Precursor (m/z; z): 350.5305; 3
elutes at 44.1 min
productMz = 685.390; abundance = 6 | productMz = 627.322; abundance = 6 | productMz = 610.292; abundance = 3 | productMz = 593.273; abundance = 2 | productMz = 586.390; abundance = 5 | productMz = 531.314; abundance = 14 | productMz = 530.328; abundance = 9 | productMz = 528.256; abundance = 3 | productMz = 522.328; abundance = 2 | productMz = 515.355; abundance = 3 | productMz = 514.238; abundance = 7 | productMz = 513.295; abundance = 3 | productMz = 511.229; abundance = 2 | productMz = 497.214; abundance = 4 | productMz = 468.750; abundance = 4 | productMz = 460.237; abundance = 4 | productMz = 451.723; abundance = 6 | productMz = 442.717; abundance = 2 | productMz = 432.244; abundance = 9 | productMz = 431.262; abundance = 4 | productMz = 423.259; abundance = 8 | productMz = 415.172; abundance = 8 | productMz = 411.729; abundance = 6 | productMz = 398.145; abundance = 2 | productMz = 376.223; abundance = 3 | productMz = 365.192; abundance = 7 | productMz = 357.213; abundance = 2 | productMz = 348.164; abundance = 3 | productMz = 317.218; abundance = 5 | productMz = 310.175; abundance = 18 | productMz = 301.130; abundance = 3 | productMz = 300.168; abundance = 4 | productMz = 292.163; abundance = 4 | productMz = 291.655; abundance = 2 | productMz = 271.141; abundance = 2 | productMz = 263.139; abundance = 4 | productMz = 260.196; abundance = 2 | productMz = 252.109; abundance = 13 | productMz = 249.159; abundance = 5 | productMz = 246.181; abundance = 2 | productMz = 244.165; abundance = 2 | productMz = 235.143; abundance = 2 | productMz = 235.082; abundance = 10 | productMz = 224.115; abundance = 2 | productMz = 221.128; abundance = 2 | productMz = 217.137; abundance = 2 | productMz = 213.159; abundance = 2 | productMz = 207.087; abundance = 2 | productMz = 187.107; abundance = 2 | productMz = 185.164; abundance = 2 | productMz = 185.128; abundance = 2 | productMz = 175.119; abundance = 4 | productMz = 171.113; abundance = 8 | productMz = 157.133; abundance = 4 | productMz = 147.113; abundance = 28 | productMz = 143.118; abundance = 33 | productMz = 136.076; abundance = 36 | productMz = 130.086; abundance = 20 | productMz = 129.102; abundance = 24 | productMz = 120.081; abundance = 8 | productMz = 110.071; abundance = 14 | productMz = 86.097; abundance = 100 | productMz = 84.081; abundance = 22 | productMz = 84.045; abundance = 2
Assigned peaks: 147.11 is y1 | 310.18 is y2 | 423.26 is y3 | 522.33 is y4 | 685.39 is y5 | 411.73 is y6^2 | 468.75 is y7^2 | 365.19 is b3 | 528.26 is b4 | 627.32 is b5 | 129.10 is y1-H2O | 130.09 is y1-NH3 | 292.16 is y2-H2O | 460.24 is y7-NH3^2 | 348.16 is b3-NH3 | 511.23 is b4-NH3 | 610.29 is b5-NH3 | 185.16 is int VL-CO | 213.16 is int VL | 224.12 is int NH-CO | 235.14 is int YV-CO | 252.11 is int NH | 263.14 is int YV | 301.13 is int HY | 376.22 is int YVL | 415.17 is int NHY | 514.24 is int NHYV | 84.08 is K-NH3 immonium | 86.10 is L/I immonium | 110.07 is H immonium | 136.08 is Y immonium
Proposed peptide: LNHYVLYK - 99%
Elemental formula: C51H76N12O12; Precursor mass error: -0.9 ppm; Matched intensity: 68%; Backbone bonds with an ion: 7 of 7; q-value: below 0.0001; Source protein: 26S proteasome non-ATPase regulatory subunit 3 (Psmd3, P14685); Protein positions: 104-111; Taxon: Mus musculus

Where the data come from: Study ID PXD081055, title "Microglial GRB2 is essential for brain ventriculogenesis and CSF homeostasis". Material from Mus musculus was analysed. Sample details: material: whole brain; genotype: microglia-specific Grb2 knockout (Cx3cr1-Cre Grb2 fl/fl); health: hydrocephalus. Digestion of the proteins employed trypsin. Instrument: Q Exactive Plus; fragmentation: HCD.